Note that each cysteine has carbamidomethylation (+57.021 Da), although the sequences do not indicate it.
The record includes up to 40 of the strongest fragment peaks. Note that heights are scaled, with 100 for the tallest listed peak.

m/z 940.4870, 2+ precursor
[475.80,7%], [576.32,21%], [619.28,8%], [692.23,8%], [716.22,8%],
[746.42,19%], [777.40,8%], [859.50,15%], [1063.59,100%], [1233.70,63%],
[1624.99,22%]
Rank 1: AVAEEM(ox)GIGFLGIGFQPK
Probability: 90%
Modifications: oxidation on M6
Calculated monoisotopic mass: 1878.9550 Da
Backbone bonds with an ion: 5 of 17
Measured neutral mass: 1878.959 Da
Order taken from the database: A1-M6, G7-I8, G9-F10, G12-I13, G14-K18
Assigned peaks: 1063.59 -> y10 | 1233.70 -> y12 | 576.32 -> y5 | 746.42 -> y7 | 859.50 -> y8

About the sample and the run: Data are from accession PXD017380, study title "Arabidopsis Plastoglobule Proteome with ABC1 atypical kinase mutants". The sample was sourced from Arabidopsis thaliana. Recorded for this sample: strain: Col-0; time: 2.5 weeks growth; medium: soil, 16 hour photoperiod. The protein sample was treated with trypsin for digestion. Instrument for these spectra: Q Exactive.